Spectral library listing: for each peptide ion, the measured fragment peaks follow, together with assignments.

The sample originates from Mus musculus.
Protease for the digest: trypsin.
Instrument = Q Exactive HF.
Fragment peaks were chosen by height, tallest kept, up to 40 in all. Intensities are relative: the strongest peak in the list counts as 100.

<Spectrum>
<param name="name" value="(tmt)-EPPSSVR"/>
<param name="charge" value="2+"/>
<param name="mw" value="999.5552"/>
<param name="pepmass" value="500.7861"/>
<mz>110.072 112.087 115.087 116.071 142.098 158.093 159.113 175.119 176.160 186.153 188.160 230.170 257.161 274.187 282.145 331.218 351.166 359.213 369.176 440.251 448.252 456.265 468.245 485.272 486.256 528.278 545.306 582.324 612.350 622.339 624.347 625.331 640.352 642.358 699.389 709.374 727.383 842.438 843.437 846.444</mz>
<height>9 7 6 9 6 15 5 58 5 5 5 68 5 5 6 37 7 52 10 10 5 21 7 10 7 8 15 16 7 7 8 23 11 100 9 10 19 7 18 10</height>
<label>"" "imm(R-NH3)" "" "" "" "y1-NH3" "" "y1" "" "" "" "tag ion" "y2-NH3" "y2" "internal PPS" "a1" "" "b1" "internal PPSS" "" "y4" "b2" "internal PPSSV" "" "" "y5-NH3" "y5" "" "" "b4-H2O" "y6-H2O" "y6-NH3" "b4" "y6" "a5" "b5-H2O" "b5" "" "" ""</label>
</Spectrum>
Match probability: 99%

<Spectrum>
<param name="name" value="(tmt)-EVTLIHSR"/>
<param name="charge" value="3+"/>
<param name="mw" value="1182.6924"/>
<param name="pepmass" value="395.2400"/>
<mz>104.053 110.072 143.118 158.093 159.092 166.061 175.119 200.109 225.098 230.170 251.150 262.151 277.169 331.218 345.197 359.213 360.245 376.276 381.199 382.183 388.240 399.210 416.271 430.287 444.266 458.282 459.316 473.329 487.309 489.360 490.363 512.294 513.336 515.304 531.334 541.319 553.330 559.330 581.326 672.413</mz>
<height>8 100 34 5 20 6 26 15 9 34 8 24 8 11 25 47 5 42 5 9 17 42 13 14 30 43 8 23 12 7 9 20 6 13 9 22 5 49 7 9</height>
<label>"" "imm(H)" "" "y1-NH3" "" "" "y1" "y3++" "internal HS" "tag ion" "internal IH" "y2" "" "a1" "" "b1" "" "" "y3-H2O" "y3-NH3" "" "y3" "" "a2" "" "b2" "" "" "" "" "" "y4" "" "" "a3" "b3-H2O" "" "b3" "" "b4"</label>
</Spectrum>
Match probability: 99%

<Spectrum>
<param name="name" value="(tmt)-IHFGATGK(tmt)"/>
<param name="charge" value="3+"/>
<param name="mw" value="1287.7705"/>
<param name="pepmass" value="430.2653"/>
<mz>103.055 110.072 120.081 173.149 175.156 177.102 186.153 188.160 205.097 218.666 226.663 229.167 230.170 240.660 247.197 272.668 285.135 300.197 314.194 315.259 342.250 342.271 342.705 343.254 376.276 418.312 432.295 433.297 436.323 452.318 479.312 480.313 490.320 516.334 534.345 605.383 627.384 644.393 662.404 684.403</mz>
<height>3 37 100 2 2 2 2 2 7 1 24 1 38 12 2 1 1 3 3 22 2 1 11 50 8 1 1 27 1 13 2 54 1 1 16 5 2 2 10 2</height>
<label>"" "imm(H)" "imm(F)" "" "" "internal FG-CO" "" "" "internal FG" "" "" "" "tag ion" "b2++" "" "" "internal HF" "" "b3++" "a1" "" "" "b4++" "b1" "y1" "" "" "y2" "" "a2" "" "b2" "" "y3-H2O" "y3" "y4" "b3" "y5-H2O" "y5" "b4"</label>
</Spectrum>
Match probability: 99%

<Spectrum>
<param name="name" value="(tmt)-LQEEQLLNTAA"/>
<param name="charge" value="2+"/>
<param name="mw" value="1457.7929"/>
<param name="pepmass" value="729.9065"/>
<mz>101.071 102.055 110.072 145.097 155.081 171.076 173.092 175.119 188.103 198.087 199.072 199.181 216.098 228.134 230.170 240.098 241.081 241.129 242.114 311.171 315.259 343.254 345.197 365.202 471.313 572.361 574.304 600.356 687.387 701.405 746.425 829.462 845.457 856.458 857.458 942.545 970.541 1083.627 1114.657 1301.725</mz>
<height>12 14 6 9 4 3 9 10 4 13 4 4 16 4 25 4 5 3 4 4 6 20 7 5 25 8 6 39 4 10 13 24 5 5 100 11 34 5 6 3</height>
<label>"imm(Q)" "imm(E)" "" "internal TA-CO" "internal TA-H2O" "" "internal TA" "" "internal NT-CO" "internal NT-H2O" "" "" "internal NT" "internal LN" "tag ion" "" "" "" "" "" "a1" "b1" "" "" "b2" "a3" "" "b3" "" "" "" "a5" "" "" "b5" "a6" "b6" "b7" "" ""</label>
</Spectrum>
Match probability: 98%

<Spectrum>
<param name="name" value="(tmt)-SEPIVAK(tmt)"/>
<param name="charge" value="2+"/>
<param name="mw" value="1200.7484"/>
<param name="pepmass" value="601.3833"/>
<mz>110.072 173.150 175.119 175.156 176.160 183.149 186.153 188.160 211.145 230.170 248.181 262.184 273.213 289.207 301.244 310.212 315.259 317.202 329.238 343.255 376.276 414.291 418.250 430.290 446.245 447.313 463.307 504.334 543.299 546.382 628.388 656.382 727.456 755.451 756.519 826.487 937.517 1043.633 1044.634 1047.643</mz>
<height>6 6 5 4 5 7 5 9 7 100 4 13 6 10 6 4 5 20 3 6 30 4 22 4 28 25 5 4 8 17 11 17 5 11 21 4 4 4 8 7</height>
<label>"" "" "" "" "" "internal PI-CO" "" "" "internal PI" "tag ion" "" "" "" "a1" "" "internal PIV" "" "b1" "" "" "y1" "" "a2" "y2-NH3" "b2" "y2" "" "" "b3" "y3" "a4" "b4" "a5" "b5" "y5" "b6" "" "" "" ""</label>
</Spectrum>
Match probability: 99%

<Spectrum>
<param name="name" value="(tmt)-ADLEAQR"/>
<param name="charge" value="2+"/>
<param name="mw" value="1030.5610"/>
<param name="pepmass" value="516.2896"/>
<mz>101.072 102.056 110.072 112.087 115.087 116.071 154.061 158.093 175.119 183.076 188.160 200.103 201.124 226.118 230.170 252.098 268.140 269.125 273.213 286.151 301.208 340.162 357.188 374.215 376.276 416.234 447.313 501.324 503.258 529.319 616.342 630.367 658.362 729.401 731.367 802.405 873.443 874.443 876.450 877.453</mz>
<height>14 15 12 15 7 18 10 18 86 9 7 17 8 7 69 8 8 16 15 17 16 10 9 38 10 100 7 11 7 53 60 22 98 21 11 9 21 29 19 22</height>
<label>"imm(Q)" "imm(E)" "" "imm(R-NH3)" "" "" "" "y1-NH3" "y1" "" "" "internal AQ" "" "" "tag ion" "" "" "" "a1" "y2-NH3" "b1" "" "y3-NH3" "y3" "" "b2" "" "a3" "y4" "b3" "y5" "a4" "b4" "b5" "y6" "" "" "" "" ""</label>
</Spectrum>
Match probability: 99%